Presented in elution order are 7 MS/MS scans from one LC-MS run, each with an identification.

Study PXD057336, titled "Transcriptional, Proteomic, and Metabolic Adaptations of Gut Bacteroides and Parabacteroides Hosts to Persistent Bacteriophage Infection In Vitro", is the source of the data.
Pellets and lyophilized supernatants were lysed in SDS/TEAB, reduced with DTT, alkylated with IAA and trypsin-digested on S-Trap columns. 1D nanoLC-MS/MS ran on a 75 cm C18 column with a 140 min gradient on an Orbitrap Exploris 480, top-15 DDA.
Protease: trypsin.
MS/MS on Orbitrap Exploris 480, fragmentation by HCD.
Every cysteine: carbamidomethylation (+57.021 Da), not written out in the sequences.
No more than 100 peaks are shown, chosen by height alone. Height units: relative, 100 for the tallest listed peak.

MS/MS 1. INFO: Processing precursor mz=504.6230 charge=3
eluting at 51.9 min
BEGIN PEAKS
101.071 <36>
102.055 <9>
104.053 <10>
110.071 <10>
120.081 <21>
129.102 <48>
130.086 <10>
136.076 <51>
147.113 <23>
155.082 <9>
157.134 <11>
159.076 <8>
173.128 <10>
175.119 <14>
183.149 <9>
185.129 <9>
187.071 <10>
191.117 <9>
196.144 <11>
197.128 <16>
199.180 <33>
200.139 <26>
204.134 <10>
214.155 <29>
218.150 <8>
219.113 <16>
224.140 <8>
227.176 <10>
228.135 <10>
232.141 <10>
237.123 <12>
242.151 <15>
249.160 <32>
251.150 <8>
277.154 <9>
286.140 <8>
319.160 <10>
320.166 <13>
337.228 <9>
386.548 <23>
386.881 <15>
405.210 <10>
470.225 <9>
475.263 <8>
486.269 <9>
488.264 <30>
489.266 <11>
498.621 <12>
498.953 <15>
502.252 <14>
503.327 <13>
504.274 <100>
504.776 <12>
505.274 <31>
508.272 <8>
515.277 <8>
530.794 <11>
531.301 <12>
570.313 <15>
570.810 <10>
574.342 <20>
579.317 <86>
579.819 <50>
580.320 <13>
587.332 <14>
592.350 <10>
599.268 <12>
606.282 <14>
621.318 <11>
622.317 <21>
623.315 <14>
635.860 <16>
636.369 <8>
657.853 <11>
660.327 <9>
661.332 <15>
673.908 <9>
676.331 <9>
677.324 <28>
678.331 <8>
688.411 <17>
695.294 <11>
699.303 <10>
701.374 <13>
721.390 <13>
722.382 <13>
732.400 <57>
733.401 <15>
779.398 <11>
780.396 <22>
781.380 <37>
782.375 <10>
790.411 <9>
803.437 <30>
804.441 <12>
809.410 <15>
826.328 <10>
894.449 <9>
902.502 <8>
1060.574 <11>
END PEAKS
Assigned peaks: 147.113: y1; 688.411: y6; 803.437: y7; 902.502: y8; 1060.574: y10; 530.794: y10++; 579.317: y11++; 386.548: y11+++; 635.860: y12++; 242.151: b2; 129.102: y1-H2O; 130.086: y1-NH3; 200.139: y3-NH3++; 570.313: y11-H2O++; 224.140: b2-H2O; 592.350: b6-H2O; 101.071: a1; 214.155: a2; 498.621: parent-H2O+++; 470.225: int PGTVD; 386.881: y11+++ M+1; 498.953: parent-H2O+++ M+1; 570.810: y11-H2O++ M+1; 579.819: y11++ M+1; 580.320: y11++ M+2; 804.441: y7 M+1
Putative peptide: QILPGTVDNASLRK
Confidence: 99%
Share of listed intensity explained: 33%
Backbone bonds with an ion: 7 of 13
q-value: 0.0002
Residues whose order the peaks leave open: Q1-I2, G5-T6, N9-R13
Probably co-isolated: RYPAVNPIDSYSK [z=3] - 488.264: b4; 587.332: b5; 599.268: y5; 701.374: b6; 809.410: y7

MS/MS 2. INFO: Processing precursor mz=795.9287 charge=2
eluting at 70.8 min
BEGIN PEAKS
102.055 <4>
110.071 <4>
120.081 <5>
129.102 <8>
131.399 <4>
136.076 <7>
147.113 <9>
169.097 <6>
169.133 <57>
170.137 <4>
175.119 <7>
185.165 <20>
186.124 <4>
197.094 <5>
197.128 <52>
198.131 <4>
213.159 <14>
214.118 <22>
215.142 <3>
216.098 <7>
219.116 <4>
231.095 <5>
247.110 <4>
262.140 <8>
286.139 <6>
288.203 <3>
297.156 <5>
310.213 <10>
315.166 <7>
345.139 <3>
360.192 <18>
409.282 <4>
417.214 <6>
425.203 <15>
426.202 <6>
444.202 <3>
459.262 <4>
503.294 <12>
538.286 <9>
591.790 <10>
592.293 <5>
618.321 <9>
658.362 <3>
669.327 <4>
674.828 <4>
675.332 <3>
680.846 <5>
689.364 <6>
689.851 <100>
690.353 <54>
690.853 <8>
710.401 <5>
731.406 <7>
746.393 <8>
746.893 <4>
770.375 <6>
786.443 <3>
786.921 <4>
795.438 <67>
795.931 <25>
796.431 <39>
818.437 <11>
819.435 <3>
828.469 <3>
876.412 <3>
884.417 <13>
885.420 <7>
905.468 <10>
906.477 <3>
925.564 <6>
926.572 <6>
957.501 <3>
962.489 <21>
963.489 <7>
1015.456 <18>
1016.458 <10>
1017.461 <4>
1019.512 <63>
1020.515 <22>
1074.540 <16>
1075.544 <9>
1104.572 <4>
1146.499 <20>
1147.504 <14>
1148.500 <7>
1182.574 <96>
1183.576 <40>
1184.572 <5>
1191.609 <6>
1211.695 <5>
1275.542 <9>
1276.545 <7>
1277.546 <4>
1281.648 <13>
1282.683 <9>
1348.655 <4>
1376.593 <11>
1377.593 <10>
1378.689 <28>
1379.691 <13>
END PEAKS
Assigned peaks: 175.119: y1; 288.203: y2; 503.294: y4; 618.321: y5; 731.406: y6; 818.437: y7; 905.468: y8; 962.489: y9; 1019.512: y10; 1182.574: y11; 591.790: y11++; 1281.648: y12; 1378.689: y13; 689.851: y13++; 746.393: y14++; 213.159: b2; 310.213: b3; 409.282: b4; 680.846: y13-H2O++; 185.165: a2; 786.921: parent-H2O++; 795.931: parent++; 169.133: int PV-CO; 197.128: int PV; 216.098: int SQ; 360.192: int PVY; 417.214: int PVYG; 136.076: imm Y; 170.137: int PV-CO M+1; 198.131: int PV M+1; 592.293: y11++ M+1; 690.353: y13++ M+1; 690.853: y13++ M+2; 746.893: y14++ M+1; 796.431: parent++ M+1; 819.435: y7 M+1; 906.477: y8 M+1; 963.489: y9 M+1; 1020.515: y10 M+1; 1183.576: y11 M+1; 1184.572: y11 M+2; 1379.691: y13 M+1
Putative peptide: VLPVYGGSSIDSQIR
Confidence: 99%
Share of listed intensity explained: 64%
Backbone bonds with an ion: 13 of 14
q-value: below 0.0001
Residues whose order the peaks leave open: S12-Q13
Probably co-isolated: VNTEMMNTMIYDK [z=2] - 147.113: y1; 214.118: b2; 262.140: y2; 315.166: b3; 425.203: y3; 538.286: y4; 669.327: y5; 770.375: y6; 884.417: y7; 1015.456: y8; 1146.499: y9; 1275.542: y10; 1376.593: y11

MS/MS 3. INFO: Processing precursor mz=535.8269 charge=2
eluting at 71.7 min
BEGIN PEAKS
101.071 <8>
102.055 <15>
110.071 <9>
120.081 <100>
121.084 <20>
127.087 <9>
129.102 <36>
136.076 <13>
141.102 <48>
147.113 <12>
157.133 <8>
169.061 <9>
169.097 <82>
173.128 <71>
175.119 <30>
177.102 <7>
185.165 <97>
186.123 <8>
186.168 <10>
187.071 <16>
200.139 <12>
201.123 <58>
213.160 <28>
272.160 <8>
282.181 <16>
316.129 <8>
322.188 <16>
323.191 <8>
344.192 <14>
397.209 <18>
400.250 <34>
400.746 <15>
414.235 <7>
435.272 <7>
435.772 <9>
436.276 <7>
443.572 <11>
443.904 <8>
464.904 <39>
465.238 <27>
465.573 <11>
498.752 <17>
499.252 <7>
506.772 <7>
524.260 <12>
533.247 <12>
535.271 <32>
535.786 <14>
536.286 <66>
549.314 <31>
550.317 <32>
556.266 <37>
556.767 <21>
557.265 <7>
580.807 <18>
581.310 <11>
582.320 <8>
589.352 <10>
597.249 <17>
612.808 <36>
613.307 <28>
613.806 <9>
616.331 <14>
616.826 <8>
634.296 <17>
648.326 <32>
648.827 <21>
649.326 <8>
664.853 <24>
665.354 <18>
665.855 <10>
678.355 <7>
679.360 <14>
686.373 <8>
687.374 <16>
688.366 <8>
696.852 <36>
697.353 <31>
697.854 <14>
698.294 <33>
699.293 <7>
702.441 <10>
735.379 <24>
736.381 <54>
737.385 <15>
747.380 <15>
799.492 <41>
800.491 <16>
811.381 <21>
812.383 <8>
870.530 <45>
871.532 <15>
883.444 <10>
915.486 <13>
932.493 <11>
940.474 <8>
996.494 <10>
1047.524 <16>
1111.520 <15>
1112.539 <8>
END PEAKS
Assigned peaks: 147.113: y1; 589.352: y5; 702.441: y6; 799.492: y7; 400.250: y7++; 870.530: y8; 435.772: y8++; 201.123: b2; 272.160: b3; 129.102: y1-H2O; 173.128: a2; 102.055: imm E; 436.276: y8++ M+1; 800.491: y7 M+1; 871.532: y8 M+1
Putative peptide: TVAPLIELSK
Confidence: 99%
Share of listed intensity explained: 19%
Backbone bonds with an ion: 5 of 9
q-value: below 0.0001
Residues whose order the peaks leave open: T1-V2, I6-S9
Probably co-isolated: EGFGENLFR [z=2] - 175.119: y1; 187.071: b2; 322.188: y2; 435.272: y3; 549.314: y4; 678.355: y5; 735.379: y6

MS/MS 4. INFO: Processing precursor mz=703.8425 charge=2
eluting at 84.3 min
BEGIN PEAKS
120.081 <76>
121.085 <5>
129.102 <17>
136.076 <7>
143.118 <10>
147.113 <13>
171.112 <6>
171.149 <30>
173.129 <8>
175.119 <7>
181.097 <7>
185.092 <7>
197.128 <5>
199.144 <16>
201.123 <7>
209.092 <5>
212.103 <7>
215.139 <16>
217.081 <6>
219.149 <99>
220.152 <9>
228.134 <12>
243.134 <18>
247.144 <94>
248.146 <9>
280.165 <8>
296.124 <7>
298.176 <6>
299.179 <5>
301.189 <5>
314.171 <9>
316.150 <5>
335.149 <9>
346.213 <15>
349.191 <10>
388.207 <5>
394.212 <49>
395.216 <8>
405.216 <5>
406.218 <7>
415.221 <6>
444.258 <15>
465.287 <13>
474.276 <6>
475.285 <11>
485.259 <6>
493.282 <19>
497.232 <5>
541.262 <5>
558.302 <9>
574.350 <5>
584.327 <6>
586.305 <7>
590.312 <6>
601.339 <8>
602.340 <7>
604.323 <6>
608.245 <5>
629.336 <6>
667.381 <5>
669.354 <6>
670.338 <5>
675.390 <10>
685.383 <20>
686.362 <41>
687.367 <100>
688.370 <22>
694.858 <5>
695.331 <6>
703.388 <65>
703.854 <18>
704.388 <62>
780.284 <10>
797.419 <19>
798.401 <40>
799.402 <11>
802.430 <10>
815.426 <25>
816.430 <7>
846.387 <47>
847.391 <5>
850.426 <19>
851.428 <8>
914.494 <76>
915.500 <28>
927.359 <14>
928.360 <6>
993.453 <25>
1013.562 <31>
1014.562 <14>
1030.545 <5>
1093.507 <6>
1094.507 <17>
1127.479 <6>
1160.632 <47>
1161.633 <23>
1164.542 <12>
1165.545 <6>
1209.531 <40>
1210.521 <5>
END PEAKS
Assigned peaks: 147.113: y1; 850.426: y6; 1093.507: y8; 1164.542: y9; 243.134: b2; 314.171: b3; 129.102: y1-H2O; 215.139: a2; 695.331: parent-NH3++; 120.081: imm F; 121.085: imm F M+1; 851.428: y6 M+1; 1165.545: y9 M+1
Putative peptide: LEANEPLCFWK
Confidence: 90%
Share of listed intensity explained: 12%
Backbone bonds with an ion: 4 of 10
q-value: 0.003
Residues whose order the peaks leave open: L1-E2, N4-E5, P6-W10
Probably co-isolated: FVFVVQPDNTLK [z=2] - 247.144: b2; 394.212: b3; 475.285: y4; 493.282: b4; 590.312: y5; 687.367: y6; 815.426: y7; 914.494: y8; 1013.562: y9; 1160.632: y10

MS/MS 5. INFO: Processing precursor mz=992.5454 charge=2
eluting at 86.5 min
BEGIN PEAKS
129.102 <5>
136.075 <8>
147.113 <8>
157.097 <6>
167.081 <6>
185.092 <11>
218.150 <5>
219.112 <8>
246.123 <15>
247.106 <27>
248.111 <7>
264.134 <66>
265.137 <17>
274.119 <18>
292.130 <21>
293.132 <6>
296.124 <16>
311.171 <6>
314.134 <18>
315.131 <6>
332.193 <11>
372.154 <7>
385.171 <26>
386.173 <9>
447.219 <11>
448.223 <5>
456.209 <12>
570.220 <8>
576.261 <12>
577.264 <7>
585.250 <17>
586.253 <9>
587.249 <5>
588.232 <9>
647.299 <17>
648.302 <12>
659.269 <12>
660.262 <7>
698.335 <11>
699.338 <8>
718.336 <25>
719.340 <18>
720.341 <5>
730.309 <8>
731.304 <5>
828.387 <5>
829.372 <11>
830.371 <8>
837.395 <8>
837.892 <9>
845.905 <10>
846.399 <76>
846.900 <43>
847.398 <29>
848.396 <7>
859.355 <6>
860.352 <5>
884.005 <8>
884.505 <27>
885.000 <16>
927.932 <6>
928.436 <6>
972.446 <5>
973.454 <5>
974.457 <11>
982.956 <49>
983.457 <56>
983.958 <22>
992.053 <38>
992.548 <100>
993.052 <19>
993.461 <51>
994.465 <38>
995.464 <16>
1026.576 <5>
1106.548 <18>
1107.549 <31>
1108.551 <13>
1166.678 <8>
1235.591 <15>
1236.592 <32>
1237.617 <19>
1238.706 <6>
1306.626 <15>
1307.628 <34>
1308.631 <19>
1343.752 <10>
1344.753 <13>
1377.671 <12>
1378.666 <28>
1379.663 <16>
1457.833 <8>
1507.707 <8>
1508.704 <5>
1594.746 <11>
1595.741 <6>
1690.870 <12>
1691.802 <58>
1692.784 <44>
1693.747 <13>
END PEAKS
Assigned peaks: 147.113: y1; 1166.678: y11; 219.112: b2; 129.102: y1-H2O; 136.075: imm Y
Putative peptide: AFAGADTLATSYALATAIKK
Confidence: 90%
Share of listed intensity explained: 2%
Backbone bonds with an ion: 3 of 19
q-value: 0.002
Residues whose order the peaks leave open: A1-F2, A3-A9, T10-K19
Probably co-isolated: QYPSEAAELFQAAEDNAK [z=2] - 218.150: y2; 292.130: b2; 332.193: y3; 447.219: y4; 576.261: y5; 647.299: y6; 718.336: y7; 846.399: y8; 993.461: y9; 1106.548: y10; 1235.591: y11; 1306.626: y12; 1377.671: y13

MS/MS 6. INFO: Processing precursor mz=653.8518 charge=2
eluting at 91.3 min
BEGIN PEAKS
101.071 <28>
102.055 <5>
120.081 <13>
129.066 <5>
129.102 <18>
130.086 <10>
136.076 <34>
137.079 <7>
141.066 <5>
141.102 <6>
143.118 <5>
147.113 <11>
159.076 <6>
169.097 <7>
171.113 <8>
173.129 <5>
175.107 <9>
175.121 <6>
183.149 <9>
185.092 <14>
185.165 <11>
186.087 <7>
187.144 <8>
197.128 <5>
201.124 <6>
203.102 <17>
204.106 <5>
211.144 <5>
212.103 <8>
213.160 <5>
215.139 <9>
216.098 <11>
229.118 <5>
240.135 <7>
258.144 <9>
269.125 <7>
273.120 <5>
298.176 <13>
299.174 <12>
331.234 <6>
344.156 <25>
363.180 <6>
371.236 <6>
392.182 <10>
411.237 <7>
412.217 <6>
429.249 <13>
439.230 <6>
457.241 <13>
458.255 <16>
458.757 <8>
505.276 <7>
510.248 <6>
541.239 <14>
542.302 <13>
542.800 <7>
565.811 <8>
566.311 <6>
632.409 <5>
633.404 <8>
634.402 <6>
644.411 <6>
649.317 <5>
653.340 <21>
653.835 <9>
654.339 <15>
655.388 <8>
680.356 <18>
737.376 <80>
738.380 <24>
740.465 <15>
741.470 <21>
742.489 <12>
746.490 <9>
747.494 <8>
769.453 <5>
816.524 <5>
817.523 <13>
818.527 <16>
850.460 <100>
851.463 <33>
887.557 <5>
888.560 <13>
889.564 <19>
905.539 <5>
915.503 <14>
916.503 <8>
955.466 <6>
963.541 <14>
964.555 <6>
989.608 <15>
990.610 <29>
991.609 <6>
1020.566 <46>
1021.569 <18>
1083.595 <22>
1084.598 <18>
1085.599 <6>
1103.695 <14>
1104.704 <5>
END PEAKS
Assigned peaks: 175.121: y1; 363.180: y3; 510.248: y4; 680.356: y6; 737.376: y7; 850.460: y8; 963.541: y9; 1020.566: y10; 159.076: b2; 344.156: b4; 457.241: b5; 141.066: b2-H2O; 269.125: b3-H2O; 439.230: b5-H2O; 273.120: int SQG; 101.071: imm Q; 120.081: imm F; 738.380: y7 M+1; 851.463: y8 M+1; 1021.569: y10 M+1
Putative peptide: ASQGIIGGLFGMR
Confidence: 99%
Share of listed intensity explained: 36%
Backbone bonds with an ion: 9 of 12
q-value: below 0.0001
Residues whose order the peaks leave open: A1-S2, G8-L9, G11-M12

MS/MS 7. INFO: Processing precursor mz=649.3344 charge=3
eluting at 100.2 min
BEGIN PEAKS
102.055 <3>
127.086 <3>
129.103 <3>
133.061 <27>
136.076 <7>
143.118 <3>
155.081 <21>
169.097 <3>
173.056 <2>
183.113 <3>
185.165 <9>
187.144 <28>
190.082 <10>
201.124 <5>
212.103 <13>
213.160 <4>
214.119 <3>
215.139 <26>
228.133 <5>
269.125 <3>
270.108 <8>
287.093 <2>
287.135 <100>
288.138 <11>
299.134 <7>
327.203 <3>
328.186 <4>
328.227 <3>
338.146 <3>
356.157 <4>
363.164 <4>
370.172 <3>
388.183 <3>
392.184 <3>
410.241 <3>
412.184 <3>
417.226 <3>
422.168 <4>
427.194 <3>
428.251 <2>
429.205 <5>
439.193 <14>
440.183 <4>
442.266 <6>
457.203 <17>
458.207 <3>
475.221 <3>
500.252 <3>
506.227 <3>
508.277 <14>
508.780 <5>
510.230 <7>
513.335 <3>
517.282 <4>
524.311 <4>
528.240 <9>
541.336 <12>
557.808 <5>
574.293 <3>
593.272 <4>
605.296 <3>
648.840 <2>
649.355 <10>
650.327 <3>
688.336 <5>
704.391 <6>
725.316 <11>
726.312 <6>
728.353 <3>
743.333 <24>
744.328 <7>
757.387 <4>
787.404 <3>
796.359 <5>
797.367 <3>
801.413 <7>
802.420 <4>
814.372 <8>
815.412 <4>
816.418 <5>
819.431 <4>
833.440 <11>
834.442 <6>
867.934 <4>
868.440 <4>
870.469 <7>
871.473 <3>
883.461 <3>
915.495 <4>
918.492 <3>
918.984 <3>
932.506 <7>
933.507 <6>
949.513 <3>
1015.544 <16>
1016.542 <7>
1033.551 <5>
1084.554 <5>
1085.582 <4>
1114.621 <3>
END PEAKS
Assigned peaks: 133.061: y1; 190.082: y2; 287.135: y3; 388.183: y4; 743.333: y8; 814.372: y9; 215.139: b2; 328.227: b3; 442.266: b4; 541.336: b5; 704.391: b6; 833.440: b7; 932.506: b8; 1033.551: b9; 173.056: y2-NH3; 269.125: y3-H2O; 270.108: y3-NH3; 370.172: y4-H2O; 427.194: y5-H2O; 725.316: y8-H2O; 796.359: y9-H2O; 524.311: b5-NH3; 816.418: b7-NH3; 1015.544: b9-H2O; 1114.621: b10-H2O; 187.144: a2; 513.335: a5; 127.086: int PG-CO; 155.081: int PG; 169.097: int AP; 183.113: int VT-H2O; 201.124: int VT; 212.103: int PN; 214.119: int NV; 228.133: int IN; 299.134: int PNS; 327.203: int INV; 356.157: int PNSG; 392.184: int VYE; 457.203: int PNSGT; 506.227: int NVYE; 102.055: imm E; 136.076: imm Y; 288.138: y3 M+1; 458.207: int PNSGT M+1; 797.367: y9-H2O M+1; 834.442: b7 M+1; 933.507: b8 M+1; 1016.542: b9-H2O M+1
Putative peptide: TLINVYEVTVAPNSGTPGN
Confidence: 99%
Share of listed intensity explained: 68%
Backbone bonds with an ion: 14 of 18
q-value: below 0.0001
Residues whose order the peaks leave open: T1-L2, P12-G15